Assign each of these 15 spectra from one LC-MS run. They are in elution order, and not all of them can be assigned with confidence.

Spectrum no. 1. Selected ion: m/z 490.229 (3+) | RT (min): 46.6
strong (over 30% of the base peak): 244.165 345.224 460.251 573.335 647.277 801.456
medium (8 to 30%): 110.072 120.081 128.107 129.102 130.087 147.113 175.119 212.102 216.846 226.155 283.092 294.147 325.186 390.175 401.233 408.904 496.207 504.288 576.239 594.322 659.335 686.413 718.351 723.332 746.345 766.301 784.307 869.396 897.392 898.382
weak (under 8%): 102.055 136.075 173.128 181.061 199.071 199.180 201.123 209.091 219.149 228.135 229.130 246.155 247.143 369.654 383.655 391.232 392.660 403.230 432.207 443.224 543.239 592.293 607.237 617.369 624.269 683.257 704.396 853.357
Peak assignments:
ion	m/z
immonium F	120.08
y1-H2O	129.10
y1-NH3	130.09
y1	147.11
y2	294.15
y4-CH4SO	432.21
y4	496.21
b4	576.24
y5-NH3	607.24
y5	624.27
b5	647.28
y6-CH4SO	659.34
a6	718.35
y6	723.33
b6	746.35
Likeliest peptide: [+42.0106]-RFDDAVVQSDM[+15.9949]K (80%)

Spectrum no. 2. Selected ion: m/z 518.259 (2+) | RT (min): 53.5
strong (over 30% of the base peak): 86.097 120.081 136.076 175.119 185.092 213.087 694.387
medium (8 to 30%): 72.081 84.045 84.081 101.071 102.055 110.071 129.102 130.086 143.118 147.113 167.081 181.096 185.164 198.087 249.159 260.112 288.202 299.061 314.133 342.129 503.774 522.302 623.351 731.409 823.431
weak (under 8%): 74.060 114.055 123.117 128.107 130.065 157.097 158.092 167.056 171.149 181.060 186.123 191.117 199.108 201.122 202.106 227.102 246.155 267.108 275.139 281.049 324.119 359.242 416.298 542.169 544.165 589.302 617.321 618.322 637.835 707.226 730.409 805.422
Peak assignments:
ion	m/z
immonium T	74.06
immonium E-H2O	84.05
immonium L/I	86.10
immonium E	102.06
a1	114.06
immonium Y	136.08
y1-NH3	158.09
y1	175.12
a2	185.09
b2	213.09
y2	246.16
a3	314.13
b3-H2O	324.12
b3	342.13
y3	359.24
y4	522.30
y5	623.35
y6	694.39
y7-H2O	805.42
y7	823.43
Likeliest peptide: [+26.0157]-DAEATYLAR (75%)

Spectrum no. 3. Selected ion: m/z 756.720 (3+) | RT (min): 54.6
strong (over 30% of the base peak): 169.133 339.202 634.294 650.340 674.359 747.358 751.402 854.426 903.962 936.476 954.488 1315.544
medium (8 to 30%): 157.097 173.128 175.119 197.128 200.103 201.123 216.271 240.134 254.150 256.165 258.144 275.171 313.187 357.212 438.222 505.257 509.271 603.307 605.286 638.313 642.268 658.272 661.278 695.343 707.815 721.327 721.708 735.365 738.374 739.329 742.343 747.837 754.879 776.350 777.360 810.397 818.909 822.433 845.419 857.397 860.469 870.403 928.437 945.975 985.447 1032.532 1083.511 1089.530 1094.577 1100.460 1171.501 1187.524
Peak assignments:
ion	m/z
b2	157.10
y1	175.12
b3	256.17
b4-H2O	339.20
b4	357.21
y4	505.26
y10-H2O²⁺	603.31
y5	634.29
y7	860.47
y9	1094.58
Likeliest peptide: VGVTVAQTTM[+57.0215]EPHLLEAC[+57.0215]VR (35%)

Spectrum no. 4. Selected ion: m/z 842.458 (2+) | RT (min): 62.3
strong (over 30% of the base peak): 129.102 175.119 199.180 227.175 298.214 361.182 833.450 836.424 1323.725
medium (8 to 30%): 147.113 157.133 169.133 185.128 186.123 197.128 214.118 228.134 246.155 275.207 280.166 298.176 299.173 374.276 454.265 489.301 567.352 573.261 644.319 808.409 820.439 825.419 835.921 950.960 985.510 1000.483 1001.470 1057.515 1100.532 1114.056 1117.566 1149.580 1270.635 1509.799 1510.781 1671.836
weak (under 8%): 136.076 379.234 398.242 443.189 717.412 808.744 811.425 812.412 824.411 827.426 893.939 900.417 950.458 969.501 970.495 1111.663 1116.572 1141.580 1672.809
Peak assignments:
ion	m/z
a2	169.13
y1	175.12
b2	197.13
b3-H2O	280.17
b3	298.18
y3	361.18
b4-H2O	379.23
b5	454.27
b6	567.35
y5	573.26
p-H2O²⁺	833.45
y8-NH3	900.42
y9-H2O	1000.48
y9-NH3	1001.47
y10-NH3	1100.53
y10	1117.57
y12-NH3	1270.64
b13	1323.73
b15	1509.80
Likeliest peptide: [+26.0157]-VATVGLVTSTRPDGER (35%)

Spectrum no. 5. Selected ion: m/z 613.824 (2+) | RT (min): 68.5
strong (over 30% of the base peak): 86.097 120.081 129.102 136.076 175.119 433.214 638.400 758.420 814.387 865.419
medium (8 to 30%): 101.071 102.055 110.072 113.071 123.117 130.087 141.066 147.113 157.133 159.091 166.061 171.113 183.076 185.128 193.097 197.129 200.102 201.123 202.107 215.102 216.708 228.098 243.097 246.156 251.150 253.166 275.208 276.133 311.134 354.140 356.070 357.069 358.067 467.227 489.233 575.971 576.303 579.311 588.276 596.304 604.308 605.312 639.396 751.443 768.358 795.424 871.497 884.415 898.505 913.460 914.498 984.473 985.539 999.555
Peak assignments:
ion	m/z
immonium L/I	86.10
immonium E	102.06
a1	113.07
immonium F	120.08
y1-H2O	129.10
y1-NH3	130.09
b1	141.07
y1	147.11
a2	200.10
b2	228.10
y2	275.21
b3-H2O	311.13
p-NH3²⁺	605.31
y7	898.51
y8	999.56
Likeliest peptide: [+26.0157]-NSTFSELFKK (65%)

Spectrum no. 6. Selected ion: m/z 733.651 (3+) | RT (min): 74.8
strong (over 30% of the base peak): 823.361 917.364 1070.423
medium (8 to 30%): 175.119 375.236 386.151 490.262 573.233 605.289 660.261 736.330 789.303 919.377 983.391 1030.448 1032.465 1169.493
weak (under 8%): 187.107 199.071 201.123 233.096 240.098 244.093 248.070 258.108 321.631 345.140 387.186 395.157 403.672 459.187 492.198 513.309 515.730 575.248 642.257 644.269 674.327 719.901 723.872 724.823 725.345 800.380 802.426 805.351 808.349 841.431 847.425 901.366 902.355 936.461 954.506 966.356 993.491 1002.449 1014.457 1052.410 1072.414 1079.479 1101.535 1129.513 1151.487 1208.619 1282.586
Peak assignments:
ion	m/z
y1	175.12
int VS	187.11
int TV	201.12
int EQ-H2O	240.10
int NE	244.09
int SC[+57.0215]	248.07
int EQ	258.11
int SEQ	345.14
y3	375.24
y7-NH3²⁺	403.67
y4	490.26
y8²⁺	492.20
b5	573.23
y5	605.29
b6-H2O	642.26
b6	660.26
y6	736.33
b7	789.30
y7-H2O	805.35
y7	823.36
b8	917.36
y8-NH3	966.36
y8	983.39
a9	1002.45
b9	1030.45
y9-H2O	1052.41
y9	1070.42
b10	1129.51
y10-H2O	1151.49
y10	1169.49
y11	1282.59
Likeliest peptide: M[+15.9949]T[-18.0106]VNESEQLVSC[+57.0215]SMDDTVR (55%) or M[+15.9949]TVNE[-18.0106]SEQLVSC[+57.0215]SMDDTVR (20%) or M[+15.9949]TVNES[-18.0106]EQLVSC[+57.0215]SMDDTVR (5%)

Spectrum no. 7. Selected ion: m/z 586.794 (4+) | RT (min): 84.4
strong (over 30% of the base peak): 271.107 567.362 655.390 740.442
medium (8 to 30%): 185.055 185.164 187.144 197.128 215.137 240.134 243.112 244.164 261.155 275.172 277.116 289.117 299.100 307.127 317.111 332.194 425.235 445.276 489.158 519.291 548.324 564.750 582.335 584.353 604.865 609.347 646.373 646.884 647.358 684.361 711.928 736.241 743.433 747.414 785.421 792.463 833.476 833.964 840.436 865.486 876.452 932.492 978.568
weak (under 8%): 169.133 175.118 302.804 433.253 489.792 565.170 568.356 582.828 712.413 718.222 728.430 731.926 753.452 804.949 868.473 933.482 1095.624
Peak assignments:
ion	m/z
int IT-CO	187.14
int IT-H2O	197.13
int IT	215.14
y2	261.16
a2	307.13
b2-H2O	317.11
y3	332.19
y4	445.28
y9²⁺	548.32
b4	565.17
y5	582.34
y10²⁺	604.87
y11-NH3²⁺	646.88
y11²⁺	655.39
y12²⁺	711.93
b6-H2O	718.22
y13-NH3²⁺	731.93
b6	736.24
y13²⁺	740.44
y7	792.46
y15²⁺	833.48
Likeliest peptide: [+42.0106]-EYDDNGEGITIFRPLHLANK (85%)
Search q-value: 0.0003

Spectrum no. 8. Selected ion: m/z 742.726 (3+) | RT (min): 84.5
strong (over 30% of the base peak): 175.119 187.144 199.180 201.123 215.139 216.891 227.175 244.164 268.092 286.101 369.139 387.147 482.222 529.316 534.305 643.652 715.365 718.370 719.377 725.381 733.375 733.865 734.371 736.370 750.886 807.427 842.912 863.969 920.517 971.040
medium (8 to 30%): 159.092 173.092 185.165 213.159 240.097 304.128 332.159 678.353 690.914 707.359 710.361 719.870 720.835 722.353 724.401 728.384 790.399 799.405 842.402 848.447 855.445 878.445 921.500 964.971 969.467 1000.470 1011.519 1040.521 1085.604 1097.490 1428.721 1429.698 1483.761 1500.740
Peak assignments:
ion	m/z
y2	244.16
b2-H2O	268.09
b2	286.10
b3-H2O	369.14
b3	387.15
b4-H2O	482.22
y9-H2O²⁺	534.31
y12²⁺	715.37
y13²⁺	750.89
y14²⁺	807.43
y15-NH3²⁺	855.45
y15²⁺	863.97
y16²⁺	920.52
y17²⁺	971.04
b18²⁺	1040.52
y9	1085.60
y13-NH3	1483.76
y13	1500.74
Likeliest peptide: [+42.0106]-NETIILANTENTELRDLPK (70%)

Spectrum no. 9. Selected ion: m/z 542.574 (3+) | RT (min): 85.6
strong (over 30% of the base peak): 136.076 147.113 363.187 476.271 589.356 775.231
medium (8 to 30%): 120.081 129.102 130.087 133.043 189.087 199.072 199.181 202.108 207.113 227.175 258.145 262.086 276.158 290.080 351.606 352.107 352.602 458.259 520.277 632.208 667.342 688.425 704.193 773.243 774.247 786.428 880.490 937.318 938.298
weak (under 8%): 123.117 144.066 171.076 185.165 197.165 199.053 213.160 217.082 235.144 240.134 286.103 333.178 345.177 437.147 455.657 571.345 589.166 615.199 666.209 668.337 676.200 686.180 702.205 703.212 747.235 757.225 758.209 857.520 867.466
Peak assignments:
ion	m/z
immonium F	120.08
y1-H2O	129.10
y1-NH3	130.09
a1	133.04
immonium Y	136.08
y1	147.11
int VL-CO	185.17
int SE-CO	189.09
int SE-H2O	199.07
int LL-CO	199.18
int VL	213.16
int SE	217.08
int LL	227.18
y2-H2O	258.15
a2	262.09
y2	276.16
b2	290.08
y3-H2O	345.18
y3	363.19
b3	437.15
y4-H2O	458.26
y4	476.27
y5-H2O	571.35
y5	589.36
a5	676.20
b5-H2O	686.18
y6	688.43
b5	704.19
a6	747.24
b6-H2O	757.23
b6-NH3	758.21
b6	775.23
b7	938.30
Likeliest peptide: C[+57.0215]EFQDAYVLLSEK, carrying an aluminium ion in place of three protons (+23.958 Da) at an undetermined site (90%)

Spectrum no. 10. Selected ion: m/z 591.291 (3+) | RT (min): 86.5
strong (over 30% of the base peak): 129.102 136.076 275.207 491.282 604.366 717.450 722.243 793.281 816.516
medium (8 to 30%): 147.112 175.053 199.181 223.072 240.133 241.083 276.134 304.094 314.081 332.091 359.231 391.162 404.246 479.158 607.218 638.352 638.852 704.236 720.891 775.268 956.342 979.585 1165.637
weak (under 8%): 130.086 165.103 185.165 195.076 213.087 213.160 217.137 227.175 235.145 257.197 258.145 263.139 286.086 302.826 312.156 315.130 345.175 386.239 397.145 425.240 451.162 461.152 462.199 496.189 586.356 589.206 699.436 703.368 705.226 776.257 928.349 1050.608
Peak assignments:
ion	m/z
y1-H2O	129.10
y1-NH3	130.09
immonium Y	136.08
y1	147.11
a1	175.05
int VL-CO	185.17
int LL-CO	199.18
int VL	213.16
int LL	227.18
int YV-CO	235.15
int EK-H2O	240.13
y2-H2O	257.20
int EK	258.15
int YV	263.14
y2	275.21
int FQ	276.13
a2	304.09
b2-H2O	314.08
int QDA	315.13
b2	332.09
int SEK	345.18
y6²⁺	359.23
y3-H2O	386.24
int FQD	391.16
y3	404.25
a3	451.16
b3-H2O	461.15
int FQDA	462.20
b3	479.16
y4	491.28
y5-H2O	586.36
b4-H2O	589.21
y5	604.37
b4	607.22
y11-H2O²⁺	638.35
y11-H2O²⁺+i	638.85
y6-H2O	699.44
b5-H2O	704.24
y6	717.45
y12²⁺	720.89
b5	722.24
b6-H2O	775.27
b6-NH3	776.26
b6	793.28
y7	816.52
a7	928.35
b7	956.34
y8	979.59
y9	1050.61
y10	1165.64
Likeliest peptide: [+42.0106]-C[+57.0215]EFQDAYVLLSEKK (90%)
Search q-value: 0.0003

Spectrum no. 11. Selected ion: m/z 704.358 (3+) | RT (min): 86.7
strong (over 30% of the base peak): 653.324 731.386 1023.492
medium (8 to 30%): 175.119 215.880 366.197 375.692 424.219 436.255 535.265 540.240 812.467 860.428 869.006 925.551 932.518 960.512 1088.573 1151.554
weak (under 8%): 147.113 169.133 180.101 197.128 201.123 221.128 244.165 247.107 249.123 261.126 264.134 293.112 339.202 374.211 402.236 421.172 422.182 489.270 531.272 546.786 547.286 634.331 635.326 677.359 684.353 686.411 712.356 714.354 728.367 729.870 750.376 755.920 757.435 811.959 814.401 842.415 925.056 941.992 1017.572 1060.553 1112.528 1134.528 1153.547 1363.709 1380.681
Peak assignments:
ion	m/z
int PV-CO	169.13
y1	175.12
int PV	197.13
int YE	293.11
int PIQ	339.20
y6²⁺	366.20
b6²⁺	375.69
int QYE	421.17
y3	422.18
b7²⁺	424.22
int PPIQ	436.26
y4	535.27
b4	540.24
y5	634.33
b5	653.32
y6-NH3	714.35
y12²⁺	729.87
y6	731.39
b6	750.38
y7-H2O	842.42
y7	860.43
a8	932.52
b8	960.51
y8	1023.49
b9	1088.57
y9-NH3	1134.53
y9	1151.55
b11	1380.68
Likeliest peptide: [+42.0106]-ERPDLPPIQYEPVLC[+57.0215]SR (70%)

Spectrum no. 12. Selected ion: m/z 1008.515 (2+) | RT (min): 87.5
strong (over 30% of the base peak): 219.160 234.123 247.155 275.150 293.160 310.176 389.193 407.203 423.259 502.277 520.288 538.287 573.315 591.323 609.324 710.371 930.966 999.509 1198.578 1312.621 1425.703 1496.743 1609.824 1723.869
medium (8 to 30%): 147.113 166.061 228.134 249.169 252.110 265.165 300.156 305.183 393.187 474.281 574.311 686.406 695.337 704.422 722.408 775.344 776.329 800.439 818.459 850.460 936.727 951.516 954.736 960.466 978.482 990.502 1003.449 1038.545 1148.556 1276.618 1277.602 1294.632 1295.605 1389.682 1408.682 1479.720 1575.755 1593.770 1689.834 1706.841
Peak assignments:
ion	m/z
y1	147.11
int NL	228.13
int HN	252.11
a2	265.17
b2-H2O	275.15
b2	293.16
int LAD	300.16
y2	310.18
b3-H2O	389.19
b3	407.20
y3	423.26
b4-H2O	502.28
b4	520.29
y4	538.29
b5-H2O	573.32
b5	591.32
y5	609.32
y6	722.41
b7-H2O	800.44
b7	818.46
y7	850.46
y16²⁺	930.97
y8	951.52
b8-H2O	960.47
b8	978.48
p-H2O²⁺	999.51
y9	1038.55
b10-H2O	1148.56
y10	1198.58
b11-H2O	1276.62
b11-NH3	1277.60
b11	1294.63
y11-NH3	1295.61
y11	1312.62
b12-H2O	1389.68
y12-NH3	1408.68
y12	1425.70
y13-NH3	1479.72
y13	1496.74
b14-H2O	1575.76
b14	1593.77
y14	1609.82
b15-NH3	1689.83
b15	1706.84
y15	1723.87
Likeliest peptide: [+42.0106]-IHNLALNC[+57.0215]STQLADLYK (90%)
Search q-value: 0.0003

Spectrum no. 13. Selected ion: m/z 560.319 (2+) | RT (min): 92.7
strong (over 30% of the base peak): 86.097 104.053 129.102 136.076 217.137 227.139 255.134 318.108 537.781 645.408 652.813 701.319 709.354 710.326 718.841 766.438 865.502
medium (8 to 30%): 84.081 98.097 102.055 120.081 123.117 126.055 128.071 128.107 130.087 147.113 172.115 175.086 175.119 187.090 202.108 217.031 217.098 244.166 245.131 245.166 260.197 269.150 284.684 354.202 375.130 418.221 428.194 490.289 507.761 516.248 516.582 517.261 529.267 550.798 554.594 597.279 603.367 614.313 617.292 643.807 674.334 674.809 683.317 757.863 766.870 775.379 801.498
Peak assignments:
ion	m/z
immonium K-NH3	84.08
immonium L/I	86.10
a1	98.10
immonium E	102.06
y1-H2O	129.10
y1-NH3	130.09
immonium Y	136.08
y1	147.11
a2	227.14
b2	255.13
y2	260.20
b3	354.20
y4	490.29
b4	517.26
y5	603.37
y6	766.44
y7	865.50
Likeliest peptide: [+26.0157]-VEVYLTELK (85%)
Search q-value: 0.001

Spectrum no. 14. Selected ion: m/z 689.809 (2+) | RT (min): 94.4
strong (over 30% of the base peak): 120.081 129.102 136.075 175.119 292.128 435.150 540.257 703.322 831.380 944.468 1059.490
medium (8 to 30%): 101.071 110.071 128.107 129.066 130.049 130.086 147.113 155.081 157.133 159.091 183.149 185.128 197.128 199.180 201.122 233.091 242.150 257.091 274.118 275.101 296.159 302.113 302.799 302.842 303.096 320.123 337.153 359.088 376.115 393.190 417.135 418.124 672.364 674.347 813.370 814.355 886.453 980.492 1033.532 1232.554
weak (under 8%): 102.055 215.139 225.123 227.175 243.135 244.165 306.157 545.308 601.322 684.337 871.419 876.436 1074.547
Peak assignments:
ion	m/z
immonium Q	101.07
immonium F	120.08
a1	129.07
immonium Y	136.08
y1	175.12
int IQ	242.15
a2	292.13
b2-H2O	302.11
b2-NH3	303.10
y2	306.16
b2	320.12
y3	393.19
b3-H2O	417.14
b3-NH3	418.12
b3	435.15
y4	540.26
y5	703.32
y6-H2O	813.37
y6-NH3	814.36
y6	831.38
y7	944.47
y8	1059.49
Likeliest peptide: [+42.0106]-NYDIQYFSMR (30%)

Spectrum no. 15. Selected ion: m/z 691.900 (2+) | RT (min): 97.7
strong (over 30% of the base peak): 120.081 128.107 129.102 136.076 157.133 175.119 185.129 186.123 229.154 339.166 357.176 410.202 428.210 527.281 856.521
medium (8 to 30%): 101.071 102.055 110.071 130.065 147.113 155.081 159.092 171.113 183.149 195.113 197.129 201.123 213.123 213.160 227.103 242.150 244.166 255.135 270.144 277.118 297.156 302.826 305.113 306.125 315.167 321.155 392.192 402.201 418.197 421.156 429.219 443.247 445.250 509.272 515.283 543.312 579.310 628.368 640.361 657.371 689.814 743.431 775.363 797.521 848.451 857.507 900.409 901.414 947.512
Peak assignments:
ion	m/z
immonium E	102.06
a1	128.11
a2	185.13
b2-H2O	195.11
b2	213.12
y2	229.15
a3	242.15
b3	270.14
int EGK-H2O	297.16
int EGK	315.17
b4-H2O	339.17
b4	357.18
b5-H2O	410.20
b5	428.21
int ISLE	443.25
b6-H2O	509.27
b6	527.28
y5	543.31
b7	640.36
y7	743.43
y8	856.52
Likeliest peptide: [+42.0106]-LGGSAVISLEGKPL (90%)
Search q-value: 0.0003

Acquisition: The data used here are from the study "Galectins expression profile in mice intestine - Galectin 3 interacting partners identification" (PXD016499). Organism(s): Mus musculus. Sample conditions: strain: C57BL/6; material: jejunum enterocytes. Proteolysis was carried out with trypsin. The fragments were produced by HCD.